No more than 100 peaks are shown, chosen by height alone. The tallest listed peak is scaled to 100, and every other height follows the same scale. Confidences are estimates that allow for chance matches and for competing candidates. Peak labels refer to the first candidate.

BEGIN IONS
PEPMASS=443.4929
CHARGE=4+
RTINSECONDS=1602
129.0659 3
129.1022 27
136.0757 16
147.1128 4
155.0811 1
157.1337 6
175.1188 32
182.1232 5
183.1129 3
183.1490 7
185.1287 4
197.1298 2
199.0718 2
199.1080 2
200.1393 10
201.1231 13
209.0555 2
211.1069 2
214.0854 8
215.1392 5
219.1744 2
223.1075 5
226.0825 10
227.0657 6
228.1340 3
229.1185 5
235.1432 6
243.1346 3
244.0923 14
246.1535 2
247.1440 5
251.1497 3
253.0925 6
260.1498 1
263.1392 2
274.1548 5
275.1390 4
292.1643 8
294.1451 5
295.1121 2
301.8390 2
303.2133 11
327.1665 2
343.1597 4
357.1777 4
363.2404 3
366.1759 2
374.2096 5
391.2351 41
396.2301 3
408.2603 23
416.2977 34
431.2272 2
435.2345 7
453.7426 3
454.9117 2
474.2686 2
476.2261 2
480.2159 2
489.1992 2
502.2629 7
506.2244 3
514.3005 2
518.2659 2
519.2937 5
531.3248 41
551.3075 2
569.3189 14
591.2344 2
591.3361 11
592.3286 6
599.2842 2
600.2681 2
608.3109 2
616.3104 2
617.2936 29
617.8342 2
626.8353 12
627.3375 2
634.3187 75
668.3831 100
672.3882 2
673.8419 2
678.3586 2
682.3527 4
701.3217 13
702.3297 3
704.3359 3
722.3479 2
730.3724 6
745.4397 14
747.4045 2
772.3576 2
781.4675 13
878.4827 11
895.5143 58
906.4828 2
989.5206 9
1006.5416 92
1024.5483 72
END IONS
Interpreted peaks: 136.0757 immonium Y; 175.1188 y1; 200.1393 y3-NH3++; 201.1231 int(DL-CO); 215.1392 int(LE-CO); 228.1340 int(VQ); 229.1185 int(DL); 235.1432 int(YV-CO); 243.1346 int(LE); 244.0923 int(QD); 251.1497 int(LH); 253.0925 int(HD); 260.1498 b4++; 263.1392 int(YV); 274.1548 b2-H2O; 275.1390 b2-NH3; 292.1643 b2; 303.2133 y2; 343.1597 int(VQD); 357.1777 int(QDL); 363.2404 a3; 366.1759 int(LHD); 374.2096 b6++; 391.2351 b3; 416.2977 y3; 502.2629 b4-NH3; 506.2244 int(YVQD); 514.3005 y4-NH3; 519.2937 b4; 531.3248 y4; 569.3189 y9++; 616.3104 b5-H2O; 617.2936 b5-NH3; 617.8342 y10-H2O++; 626.8353 y10++; 627.3375 y10++ isotope; 634.3187 b5; 668.3831 y5; 682.3527 y11-NH3++; 730.3724 b6-NH3; 747.4045 b6; 781.4675 y6; 878.4827 y7-NH3; 895.5143 y7; 1006.5416 y8-H2O; 1024.5483 y8
Assignment: KYVQDLENLHDLKR - 0.99
Modifications: none
Chemical formula: C78H127N23O24
Calculated monoisotopic mass: 1769.9424 Da
Precursor mass error: +0.0 ppm
Explained intensity: 77%
Bonds covered: 12 of 13
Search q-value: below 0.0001
Taxon: Sordaria macrospora
Precursor neutral mass: 1769.942 Da
Stretches of unproven order: K1-Y2

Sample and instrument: Derived from Sordaria macrospora. Proteins were cut into peptides with trypsin.